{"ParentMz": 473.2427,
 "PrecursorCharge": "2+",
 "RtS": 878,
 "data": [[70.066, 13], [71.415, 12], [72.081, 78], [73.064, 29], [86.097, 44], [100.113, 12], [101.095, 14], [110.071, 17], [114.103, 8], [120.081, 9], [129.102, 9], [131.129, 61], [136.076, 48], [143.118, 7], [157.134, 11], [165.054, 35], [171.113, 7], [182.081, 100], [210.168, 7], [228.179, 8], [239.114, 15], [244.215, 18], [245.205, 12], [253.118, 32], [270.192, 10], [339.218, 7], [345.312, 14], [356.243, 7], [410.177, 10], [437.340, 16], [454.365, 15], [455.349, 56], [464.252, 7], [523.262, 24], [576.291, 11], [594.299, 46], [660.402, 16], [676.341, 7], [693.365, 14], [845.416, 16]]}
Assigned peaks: 182.081 (y1+); 72.081 (imm. V); 136.076 (imm. Y); 594.299 (b6+); 86.097 (imm. L/I); 253.118 (y2+); 523.262 (b5+); 110.071 (imm. H); 239.114 (b2+); 693.365 (b7+); 576.291 (b6-H2O+); 410.177 (b4+); 676.341 (b7-NH3+); 171.113 (internal AV); 143.118 (internal AV-CO)
Peptide call: THGNLAVAY
P(correct): 99%
PTMs: none
Molecular formula: C42H64N12O13
Calculated mass: 944.4716 Da
Error: -0.8 ppm
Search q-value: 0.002
Source protein: Tetratricopeptide repeat protein 28 (TTC28, Q96AY4)
Protein positions: 556-564
Organism: Homo sapiens
Measured neutral mass: 944.471 Da
Order taken from the database: T1-H2, G3-N4

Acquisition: Sampled organism(s): Homo sapiens. Note that the peptides were measured with no protease digestion. The peptides were measured on Q Exactive HF.